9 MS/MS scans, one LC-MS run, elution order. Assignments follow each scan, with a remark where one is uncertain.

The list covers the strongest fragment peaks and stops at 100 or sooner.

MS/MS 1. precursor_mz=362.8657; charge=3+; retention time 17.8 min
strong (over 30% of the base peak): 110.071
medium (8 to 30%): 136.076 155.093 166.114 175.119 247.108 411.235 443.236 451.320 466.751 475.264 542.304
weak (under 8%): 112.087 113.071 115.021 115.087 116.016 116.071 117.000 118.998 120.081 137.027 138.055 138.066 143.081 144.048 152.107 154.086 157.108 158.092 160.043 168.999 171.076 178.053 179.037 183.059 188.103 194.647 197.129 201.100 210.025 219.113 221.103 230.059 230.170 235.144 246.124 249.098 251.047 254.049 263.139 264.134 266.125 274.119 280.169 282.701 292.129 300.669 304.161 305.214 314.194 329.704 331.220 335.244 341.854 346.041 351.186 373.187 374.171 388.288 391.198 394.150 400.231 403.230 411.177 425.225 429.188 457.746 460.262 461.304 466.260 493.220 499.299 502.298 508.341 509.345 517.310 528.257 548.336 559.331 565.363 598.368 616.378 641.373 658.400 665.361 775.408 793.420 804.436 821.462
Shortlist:
1. HQYVVERR | 99%
Modified residues: none
Molecular formula: C47H75N17O13
Share of listed intensity explained: 61%
Precursor neutral mass: 1085.575 Da
Stretches of unproven order: none
What each peak is:
110.071,immonium H
112.087,immonium R-NH3
136.076,immonium Y
157.108,y1-H2O
158.092,y1-NH3
166.114,y2^2
175.119,y1
235.144,YV-CO internal
249.098,b2-NH3
263.139,YV internal
264.134,QY-CO internal
266.125,b2
280.169,y4^2
292.129,QY internal
314.194,y2-NH3
329.704,y5^2
331.220,y2
391.198,QYV internal
411.177,b3-H2O
411.235,y6^2
429.188,b3
443.236,y3-NH3
460.262,y3
466.260,y7-H2O^2
466.751,y7-NH3^2
475.264,y7^2
528.257,b4
542.304,y4-NH3
559.331,y4
641.373,y5-NH3
658.400,y5
804.436,y6-NH3
821.462,y6

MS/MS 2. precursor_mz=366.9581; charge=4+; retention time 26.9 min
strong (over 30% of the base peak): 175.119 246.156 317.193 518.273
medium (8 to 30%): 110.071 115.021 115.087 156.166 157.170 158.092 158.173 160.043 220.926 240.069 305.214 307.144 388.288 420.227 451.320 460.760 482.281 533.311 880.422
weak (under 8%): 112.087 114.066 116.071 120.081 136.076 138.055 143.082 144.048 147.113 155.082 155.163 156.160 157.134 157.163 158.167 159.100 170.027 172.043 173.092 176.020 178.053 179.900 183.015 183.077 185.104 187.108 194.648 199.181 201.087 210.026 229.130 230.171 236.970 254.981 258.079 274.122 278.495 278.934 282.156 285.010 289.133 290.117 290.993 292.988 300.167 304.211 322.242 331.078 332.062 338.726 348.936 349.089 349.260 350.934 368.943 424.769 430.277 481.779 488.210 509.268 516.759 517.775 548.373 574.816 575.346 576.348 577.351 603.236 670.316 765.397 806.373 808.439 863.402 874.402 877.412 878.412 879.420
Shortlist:
1. K[+304.2071]SREDDLAAR | 70%
2. [+304.2071]-KSREDDLAAR | 25%
Precursor neutral mass: 1463.803 Da
What each peak is (top candidate):
112.087,immonium R-NH3
158.092,y1-NH3
159.100,y3^2
175.119,y1
229.130,y2-NH3
246.156,y2
300.167,y3-NH3
305.214,tag ion
317.193,y3
338.726,b3^2
430.277,y4
460.760,b5^2
488.210,SRED internal
509.268,b6-H2O^2
516.759,y9^2
518.273,b6^2
574.816,b7^2

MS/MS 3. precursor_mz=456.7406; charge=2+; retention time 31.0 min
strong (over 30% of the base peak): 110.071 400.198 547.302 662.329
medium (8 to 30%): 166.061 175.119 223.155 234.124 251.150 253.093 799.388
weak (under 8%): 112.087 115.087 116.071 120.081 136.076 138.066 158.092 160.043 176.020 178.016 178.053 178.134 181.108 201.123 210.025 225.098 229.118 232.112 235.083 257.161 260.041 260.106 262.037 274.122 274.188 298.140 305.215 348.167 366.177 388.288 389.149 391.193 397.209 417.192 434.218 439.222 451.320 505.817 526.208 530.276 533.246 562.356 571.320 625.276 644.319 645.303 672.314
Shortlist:
1. IHDLC[+57.0215]VR | 99%
Modified residues: carbamidomethylation on C5
Molecular formula: C38H65N13O11S
Share of listed intensity explained: 82%
Precursor neutral mass: 911.467 Da
Stretches of unproven order: none
What each peak is:
110.071,immonium H
112.087,immonium R-NH3
158.092,y1-NH3
175.119,y1
201.123,DL-CO internal
223.155,a2
225.098,HD-CO internal
229.118,DL internal
232.112,C[+57.0215]V-CO internal
251.150,b2
253.093,HD internal
257.161,y2-NH3
260.106,C[+57.0215]V internal
274.122,LC[+57.0215] internal
274.188,y2
348.167,b3-H2O
366.177,b3
389.149,DLC[+57.0215] internal
391.193,y6-H2O^2
400.198,y6^2
417.192,y3-NH3
434.218,y3
526.208,HDLC[+57.0215] internal
530.276,y4-NH3
547.302,y4
644.319,y5-H2O
645.303,y5-NH3
662.329,y5
799.388,y6

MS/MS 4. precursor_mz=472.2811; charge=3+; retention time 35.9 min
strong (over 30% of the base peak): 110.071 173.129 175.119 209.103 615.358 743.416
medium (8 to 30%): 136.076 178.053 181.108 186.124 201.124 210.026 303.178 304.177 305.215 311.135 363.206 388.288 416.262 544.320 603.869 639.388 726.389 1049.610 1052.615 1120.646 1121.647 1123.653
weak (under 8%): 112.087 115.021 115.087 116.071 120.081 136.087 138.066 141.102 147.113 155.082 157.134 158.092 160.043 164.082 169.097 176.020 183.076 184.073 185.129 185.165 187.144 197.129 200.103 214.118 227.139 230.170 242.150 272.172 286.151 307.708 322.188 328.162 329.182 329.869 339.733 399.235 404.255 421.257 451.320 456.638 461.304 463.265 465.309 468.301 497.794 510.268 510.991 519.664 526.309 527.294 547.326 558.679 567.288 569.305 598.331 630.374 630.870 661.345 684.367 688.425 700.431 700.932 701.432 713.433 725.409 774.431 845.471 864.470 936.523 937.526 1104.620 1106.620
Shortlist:
1. HAIVIC[+57.0215]NRK[+304.2071] | 75%
Precursor neutral mass: 1413.821 Da
What each peak is:
110.071,immonium H
112.087,immonium R-NH3
181.108,a2
209.103,b2
304.177,b3-H2O
305.215,tag ion
322.188,b3
421.257,b4
451.320,y1
497.794,y5^2
547.326,y6^2
603.869,y7^2
630.870,y8-NH3^2
639.388,y8^2
864.470,y4-NH3

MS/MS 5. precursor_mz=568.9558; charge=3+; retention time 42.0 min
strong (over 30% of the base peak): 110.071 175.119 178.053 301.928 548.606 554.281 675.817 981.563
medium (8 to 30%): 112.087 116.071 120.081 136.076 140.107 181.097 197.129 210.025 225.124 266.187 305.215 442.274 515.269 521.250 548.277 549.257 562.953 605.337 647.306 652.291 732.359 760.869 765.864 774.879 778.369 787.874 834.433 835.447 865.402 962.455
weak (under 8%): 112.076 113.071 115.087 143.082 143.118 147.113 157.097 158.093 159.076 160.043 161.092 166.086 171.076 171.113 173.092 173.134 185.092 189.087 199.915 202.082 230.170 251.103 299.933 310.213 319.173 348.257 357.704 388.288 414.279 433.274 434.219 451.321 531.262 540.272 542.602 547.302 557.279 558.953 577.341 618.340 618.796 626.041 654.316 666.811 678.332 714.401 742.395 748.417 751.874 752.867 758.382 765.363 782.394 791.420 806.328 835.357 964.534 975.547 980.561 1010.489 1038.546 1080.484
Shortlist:
1. [+304.2071]-HYHPSC[+57.0215]ALC[+57.0215]VR via the M+1 peak | 99%
Modified residues: a TMTpro tag on the N-terminus, carbamidomethylation on C6 and carbamidomethylation on C9
Molecular formula: C67[13C]7H115N21[15N]2O19S2
Share of listed intensity explained: 26%
Precursor neutral mass: 1703.846 Da (M+1 peak)
Stretches of unproven order: C9-V10
What each peak is:
110.071,immonium H
112.087,immonium R-NH3
136.076,immonium Y
158.093,y1-NH3
175.119,y1
305.215,tag ion
414.279,a1
434.219,y3
442.274,b1
547.302,y4
577.341,a2
605.337,b2
618.340,y5
714.401,a3
742.395,b3
765.363,b10^2
765.864,b10^2 isotope
778.369,y6
865.402,y7
962.455,y8

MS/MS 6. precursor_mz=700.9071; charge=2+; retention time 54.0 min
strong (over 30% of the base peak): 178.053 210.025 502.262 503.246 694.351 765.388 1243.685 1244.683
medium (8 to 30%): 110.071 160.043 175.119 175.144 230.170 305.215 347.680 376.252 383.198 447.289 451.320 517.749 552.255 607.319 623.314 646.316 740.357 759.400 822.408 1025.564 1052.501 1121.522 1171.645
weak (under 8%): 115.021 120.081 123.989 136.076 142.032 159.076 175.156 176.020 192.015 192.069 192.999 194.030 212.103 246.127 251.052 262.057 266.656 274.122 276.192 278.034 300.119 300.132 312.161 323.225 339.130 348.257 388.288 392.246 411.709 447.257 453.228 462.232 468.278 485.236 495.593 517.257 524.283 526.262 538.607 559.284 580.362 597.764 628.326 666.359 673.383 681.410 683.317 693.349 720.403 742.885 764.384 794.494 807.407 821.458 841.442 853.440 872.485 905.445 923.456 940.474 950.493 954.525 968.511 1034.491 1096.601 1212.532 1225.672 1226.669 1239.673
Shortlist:
1. [+304.2071]-AAC[+57.0215]LTEK[+304.2071] | 80%
Precursor neutral mass: 1399.800 Da
What each peak is:
305.215,tag ion
348.257,a1
376.252,b1
447.289,b2
451.320,y1
580.362,y2
607.319,b3
681.410,y3
720.403,b4
794.494,y4
821.458,b5
950.493,b6
954.525,y5
1025.564,y6

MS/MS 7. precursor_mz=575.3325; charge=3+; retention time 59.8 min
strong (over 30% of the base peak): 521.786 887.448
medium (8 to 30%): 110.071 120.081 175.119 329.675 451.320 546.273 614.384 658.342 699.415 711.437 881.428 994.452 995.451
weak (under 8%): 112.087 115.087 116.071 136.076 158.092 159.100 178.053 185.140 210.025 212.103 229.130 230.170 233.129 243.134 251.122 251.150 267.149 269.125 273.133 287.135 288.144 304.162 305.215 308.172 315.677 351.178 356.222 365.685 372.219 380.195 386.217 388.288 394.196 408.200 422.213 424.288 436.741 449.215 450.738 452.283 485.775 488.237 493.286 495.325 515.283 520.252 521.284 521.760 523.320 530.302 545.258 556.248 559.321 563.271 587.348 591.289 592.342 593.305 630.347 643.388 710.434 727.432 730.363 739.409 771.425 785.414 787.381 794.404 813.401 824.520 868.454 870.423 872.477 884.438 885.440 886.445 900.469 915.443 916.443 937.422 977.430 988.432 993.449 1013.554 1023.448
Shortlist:
1. IGHNVHLELPYK[+304.2071] | 99%
Modified residues: a TMTpro tag on K12
Molecular formula: C74[13C]7H127N19[15N]2O20
Share of listed intensity explained: 27%
Precursor neutral mass: 1722.976 Da
Stretches of unproven order: I1-H3
What each peak is:
110.071,immonium H
136.076,immonium Y
305.215,tag ion
308.172,b3
329.675,b6^2
351.178,HNV internal
356.222,y3^2
380.195,HLE internal
386.217,b7^2
408.200,GHNV internal
422.213,b4
450.738,b8^2
451.320,y1
488.237,HNVH internal
493.286,a5
521.284,b5
614.384,y2
630.347,a6
658.342,b6
711.437,y3
771.425,b7
824.520,y4
872.477,a8
900.469,b8
1013.554,b9

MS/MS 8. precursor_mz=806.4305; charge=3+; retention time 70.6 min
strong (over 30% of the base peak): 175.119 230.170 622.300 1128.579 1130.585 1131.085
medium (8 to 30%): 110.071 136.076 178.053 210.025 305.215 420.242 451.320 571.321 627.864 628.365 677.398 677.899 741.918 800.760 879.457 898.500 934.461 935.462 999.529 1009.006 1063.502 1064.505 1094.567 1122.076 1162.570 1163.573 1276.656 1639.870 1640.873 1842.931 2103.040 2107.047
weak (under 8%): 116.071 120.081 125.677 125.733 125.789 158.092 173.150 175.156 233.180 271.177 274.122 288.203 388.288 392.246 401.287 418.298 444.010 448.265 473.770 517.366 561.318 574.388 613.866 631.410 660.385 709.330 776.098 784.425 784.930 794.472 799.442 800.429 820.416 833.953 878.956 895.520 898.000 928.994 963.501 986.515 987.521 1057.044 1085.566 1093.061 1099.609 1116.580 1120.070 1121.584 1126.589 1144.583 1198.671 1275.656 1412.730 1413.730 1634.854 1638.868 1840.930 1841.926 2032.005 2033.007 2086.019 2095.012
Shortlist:
1. [+304.2071]-DSDSK[+304.2071]LVENC[+57.0215]VC[+57.0215]LLR via the M+1 peak | 90%
Modified residues: a TMTpro tag on the N-terminus, a TMTpro tag on K5, carbamidomethylation on C10 and carbamidomethylation on C12
Molecular formula: C89[13C]14H176N24[15N]4O33S2
Share of listed intensity explained: 40%
Precursor neutral mass: 2416.270 Da (M+1 peak)
Stretches of unproven order: S2-D3
What each peak is:
158.092,y1-NH3
175.119,y1
271.177,y2-NH3
288.203,y2
305.215,tag ion
392.246,a1
401.287,y3
420.242,b1
561.318,y4
571.321,b5^2
622.300,b3
627.864,b6^2
628.365,b6^2 isotope
660.385,y5
677.398,b7^2
677.899,b7^2 isotope
709.330,b4
741.918,b8^2
800.429,prec-NH3^3
800.760,prec-NH3^3 isotope
820.416,y6
878.956,b10^2
879.457,b10^2 isotope
898.000,y12^2
898.500,y12^2 isotope
934.461,y7
935.462,y7 isotope
1063.502,y8
1064.505,y8 isotope
1121.584,b14^2
1122.076,b14^2 isotope
1162.570,y9
1163.573,y9 isotope
1275.656,y10
1276.656,y10 isotope

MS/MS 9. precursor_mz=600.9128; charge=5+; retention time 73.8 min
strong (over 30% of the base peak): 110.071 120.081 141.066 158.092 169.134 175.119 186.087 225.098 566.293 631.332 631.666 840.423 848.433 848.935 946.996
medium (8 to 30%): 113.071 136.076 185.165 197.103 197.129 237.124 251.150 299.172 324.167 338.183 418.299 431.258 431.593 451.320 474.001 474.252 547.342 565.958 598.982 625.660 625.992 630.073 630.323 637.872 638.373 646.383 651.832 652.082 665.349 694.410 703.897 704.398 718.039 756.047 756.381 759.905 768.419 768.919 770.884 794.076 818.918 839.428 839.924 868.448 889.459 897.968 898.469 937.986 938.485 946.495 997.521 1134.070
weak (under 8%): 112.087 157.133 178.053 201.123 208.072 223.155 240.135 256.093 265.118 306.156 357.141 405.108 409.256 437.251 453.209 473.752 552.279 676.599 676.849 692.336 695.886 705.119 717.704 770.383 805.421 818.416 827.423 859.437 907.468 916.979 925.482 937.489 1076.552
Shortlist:
1. NALVSHLDGTTPVC[+57.0215]EDIGRSLLTYGRR | 99%
Modified residues: carbamidomethylation on C14
Molecular formula: C127H210N40O42S
Share of listed intensity explained: 58%
Precursor neutral mass: 2999.528 Da
Stretches of unproven order: N1-A2, V4-S5, H6-L7, I17-R26
What each peak is:
110.071,immonium H
112.087,immonium R-NH3
136.076,immonium Y
158.092,a2
175.119,y1
186.087,b2
299.172,b3
306.156,VSH-H2O internal
324.167,VSH internal
338.183,SHL internal
405.108,C[+57.0215]ED internal
431.258,y11^3
431.593,y11^3 isotope
437.251,LVSH internal
453.209,SHLD internal
565.958,y14^3
566.293,y14^3 isotope
598.982,y15^3
631.332,y16^3
631.666,y16^3 isotope
637.872,y11-NH3^2
638.373,y11-NH3^2 isotope
646.383,y11^2
703.897,y12^2
704.398,y12^2 isotope
717.704,y19^3
718.039,y19^3 isotope
756.047,y20^3
759.905,y13-NH3^2
768.419,y13^2
768.919,y13^2 isotope
839.428,y22^3
839.924,y14-NH3^2
840.423,y14-NH3^2 isotope
848.433,y14^2
848.935,y14^2 isotope
889.459,b9-H2O
897.968,y15^2
898.469,y15^2 isotope
907.468,b9
937.489,y16-H2O^2
937.986,y16-NH3^2
938.485,y16-NH3^2 isotope
946.495,y16^2

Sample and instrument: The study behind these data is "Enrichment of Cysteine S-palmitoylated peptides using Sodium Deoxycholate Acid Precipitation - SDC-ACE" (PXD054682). The study's record names Acyrthosiphon pisum and Mus musculus. The proteins were cleaved with trypsin. The method of fragmentation was HCD.